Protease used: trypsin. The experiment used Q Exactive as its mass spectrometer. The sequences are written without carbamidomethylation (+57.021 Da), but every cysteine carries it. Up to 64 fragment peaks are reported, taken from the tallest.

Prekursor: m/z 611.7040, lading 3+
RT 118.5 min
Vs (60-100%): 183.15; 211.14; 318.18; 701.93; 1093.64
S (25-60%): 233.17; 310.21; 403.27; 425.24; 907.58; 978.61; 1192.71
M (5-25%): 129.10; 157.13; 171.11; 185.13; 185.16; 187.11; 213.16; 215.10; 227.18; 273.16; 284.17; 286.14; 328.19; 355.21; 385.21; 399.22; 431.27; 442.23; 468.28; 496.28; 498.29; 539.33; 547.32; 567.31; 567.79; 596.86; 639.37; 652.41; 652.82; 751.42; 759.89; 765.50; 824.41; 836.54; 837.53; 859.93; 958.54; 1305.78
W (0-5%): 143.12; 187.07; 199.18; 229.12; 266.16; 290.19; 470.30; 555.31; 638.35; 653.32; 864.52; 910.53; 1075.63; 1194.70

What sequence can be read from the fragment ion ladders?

The neutral mass is 1832.090 Da for the 3+ precursor at m/z 611.7040.

Beginning at water plus a proton (19.018), read the y ions from the C-terminus:
y2 284.17: +265.15 = tentatively H + K, order unknown
y3 355.21: +71.04 = A
y5 539.33: +184.12 = tentatively A + L/I, order unknown
y6 652.41: +113.08 = L/I
y7 765.50: +113.09 = L/I
y8 836.54: +71.04 = A
y9 907.58: +71.04 = A
y10 978.61: +71.03 = A
y11 1093.64: +115.03 = D
y12 1192.71: +99.07 = V
y13 1305.78: +113.07 = L/I
The whole peptide (MH+) lies 527.32 above the last y ion, matching residues left unassigned

The b-ion series, read from the N-terminus, with a start of 1.007 (one proton):
b2 171.11: +170.10 = tentatively A + V, or G + L/I, order unknown
b3 318.18: +147.07 = F
b4 431.27: +113.09 = L/I

Given the precursor mass, the b ion at 431.27 and the y ion at 1305.78 break bonds that are 97.05 apart: P

These steps get as far as <gap 170.10>FLPLVDAAALL<gap 184.12>A<gap 265.15>, leaving the gaps open. I and L are not distinguished.

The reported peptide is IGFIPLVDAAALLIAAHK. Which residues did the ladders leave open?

170.10: IG, 170.106 by calculation
184.12: IA, 184.121 by calculation
265.15: HK, 265.154 by calculation
Peptide mass: 1832.092 Da (calculated).

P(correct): 99%
Ion assignments:
  129.10 y1-H2O
  143.12 a2
  157.13 internal AL-CO
  171.11 b2
  183.15 internal IP-CO
  185.13 internal AL
  185.16 internal LV-CO
  187.07 internal DA
  187.11 internal VD-CO
  199.18 internal LL-CO
  211.14 internal IP
  213.16 internal LV
  215.10 internal VD
  227.18 internal LL
  266.16 y2-H2O
  284.17 y2
  286.14 internal VDA
  290.19 a3
  310.21 internal PLV
  318.18 b3
  328.19 internal LVD
  355.21 y3
  399.22 internal LVDA
  403.27 a4
  425.24 internal PLVD
  431.27 b4
  496.28 internal PLVDA
  539.33 y5
  547.32 y11(2+)
  596.86 y12(2+)
  652.41 y6
  701.93 y14(2+)
  765.50 y7
  836.54 y8
  907.58 y9
  978.61 y10
  1075.63 y11-H2O
  1093.64 y11
  1192.71 y12
  1305.78 y13